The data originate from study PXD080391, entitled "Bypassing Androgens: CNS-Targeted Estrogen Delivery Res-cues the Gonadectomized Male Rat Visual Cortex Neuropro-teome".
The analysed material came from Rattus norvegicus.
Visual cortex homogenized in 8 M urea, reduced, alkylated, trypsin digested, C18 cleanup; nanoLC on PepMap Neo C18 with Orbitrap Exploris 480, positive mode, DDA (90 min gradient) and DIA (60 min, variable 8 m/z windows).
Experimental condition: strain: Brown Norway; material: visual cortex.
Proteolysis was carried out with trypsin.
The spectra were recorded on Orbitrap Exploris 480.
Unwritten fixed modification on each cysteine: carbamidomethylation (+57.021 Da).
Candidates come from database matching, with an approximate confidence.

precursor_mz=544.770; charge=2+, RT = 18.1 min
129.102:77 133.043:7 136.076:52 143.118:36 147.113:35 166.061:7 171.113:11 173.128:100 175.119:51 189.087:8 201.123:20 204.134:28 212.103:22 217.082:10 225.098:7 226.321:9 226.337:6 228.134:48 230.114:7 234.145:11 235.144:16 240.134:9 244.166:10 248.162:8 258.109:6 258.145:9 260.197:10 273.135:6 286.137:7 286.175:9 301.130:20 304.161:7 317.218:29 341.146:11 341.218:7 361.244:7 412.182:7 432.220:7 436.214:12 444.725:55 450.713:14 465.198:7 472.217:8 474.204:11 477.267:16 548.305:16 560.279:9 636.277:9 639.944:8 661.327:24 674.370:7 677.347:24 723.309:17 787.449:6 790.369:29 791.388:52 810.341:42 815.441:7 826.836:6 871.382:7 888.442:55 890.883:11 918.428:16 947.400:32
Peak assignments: 175.119 y1; 304.161 y2; 432.220 y3; 560.279 y4; 661.327 y5; 790.369 y6; 918.428 y7; 171.113 b2; 450.713 y7-18^2; 143.118 a2
Proposed sequence: GLQETQQER (0.99)
Modified residues: none
Formula: C43H73N15O18
Calculated monoisotopic mass: 1087.5258 Da
Backbone bonds with an ion: 7 of 8
From protein: Neurosecretory protein VGF (Vgf, P20156)
Order not fixed by the main ion series: G1-L2
Probably mixed in: TVPNEATQTK [z=2] - 147.113 y1; 201.123 b2; 248.162 y2; 477.267 y4; 548.305 y5; 677.347 y6; 791.388 y7; 888.442 y8